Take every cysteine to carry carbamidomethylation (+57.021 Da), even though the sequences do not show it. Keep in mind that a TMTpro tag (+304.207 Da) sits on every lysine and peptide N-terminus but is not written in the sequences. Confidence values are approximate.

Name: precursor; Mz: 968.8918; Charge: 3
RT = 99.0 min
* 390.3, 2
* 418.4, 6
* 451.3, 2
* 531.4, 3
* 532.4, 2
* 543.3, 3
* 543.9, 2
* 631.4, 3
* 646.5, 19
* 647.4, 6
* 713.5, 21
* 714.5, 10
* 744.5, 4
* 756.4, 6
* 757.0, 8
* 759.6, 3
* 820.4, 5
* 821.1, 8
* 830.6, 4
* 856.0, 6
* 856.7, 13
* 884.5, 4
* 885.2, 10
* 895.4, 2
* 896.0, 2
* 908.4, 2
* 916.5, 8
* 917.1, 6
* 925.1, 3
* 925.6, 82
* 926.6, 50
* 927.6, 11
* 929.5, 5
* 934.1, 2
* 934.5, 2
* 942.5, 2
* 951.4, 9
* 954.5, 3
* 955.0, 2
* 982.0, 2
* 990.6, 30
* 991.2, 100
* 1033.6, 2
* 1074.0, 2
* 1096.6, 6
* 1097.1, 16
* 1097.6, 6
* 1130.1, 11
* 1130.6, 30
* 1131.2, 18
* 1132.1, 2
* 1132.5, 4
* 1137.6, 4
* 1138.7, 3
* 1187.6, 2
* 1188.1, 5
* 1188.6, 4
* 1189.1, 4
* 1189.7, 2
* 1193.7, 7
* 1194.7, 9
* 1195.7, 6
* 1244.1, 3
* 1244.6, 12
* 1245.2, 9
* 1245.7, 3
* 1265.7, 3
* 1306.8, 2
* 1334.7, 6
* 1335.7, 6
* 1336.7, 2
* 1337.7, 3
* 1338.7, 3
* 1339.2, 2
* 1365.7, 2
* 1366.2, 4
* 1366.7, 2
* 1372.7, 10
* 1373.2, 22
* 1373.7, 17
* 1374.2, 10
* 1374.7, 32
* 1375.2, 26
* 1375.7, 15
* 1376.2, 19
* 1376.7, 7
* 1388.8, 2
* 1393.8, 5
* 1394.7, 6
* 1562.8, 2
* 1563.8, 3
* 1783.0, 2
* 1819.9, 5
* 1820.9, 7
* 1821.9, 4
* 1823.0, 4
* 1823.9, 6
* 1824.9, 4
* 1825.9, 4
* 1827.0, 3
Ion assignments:
925.6: y9
926.6: y9 M+1
990.6: b17++
1130.6: y23++
713.5: y7
646.5: b3
1097.1: b19++
1244.6: y25++
714.5: y7 M+1
1245.2: b22++
1194.7: y12
1820.9: y19 M+1
418.4: b1
647.4: b3 M+1
1195.7: y12 M+1
1393.8: y15
1819.9: y19
929.5: b6
1137.6: y11
830.6: b5
1138.7: y11 M+1
759.6: b4
531.4: b2
1265.7: y13
1187.6: y24++
390.3: a1
Likeliest peptide: LLDIAVRPVTEGAAGPDPDAILAAVR
P(correct): 0.99
Modifications: only the fixed ones | Bonds covered: 14 of 25 | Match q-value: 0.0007 | Protein: Putative aminotransferase (KY5_6710c, A0A291QJI4) | Protein positions: 161-186 | Protein's organism: Streptomyces formicae | Observed mass: 2903.654 Da | Residues whose order the peaks leave open: P8-E11, G12-A13, P16-D17, P18-D19, A20-L22, A23-R26

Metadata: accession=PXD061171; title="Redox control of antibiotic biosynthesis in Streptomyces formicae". Species: Streptomyces formicae. Sample details: material: whole-cell biomass; medium: SFM agar; time: 5 days growth. The proteins underwent trypsin digestion. Instrument: Orbitrap Eclipse; fragmentation: CID. The fragment scans are low resolution (about ±0.5 m/z).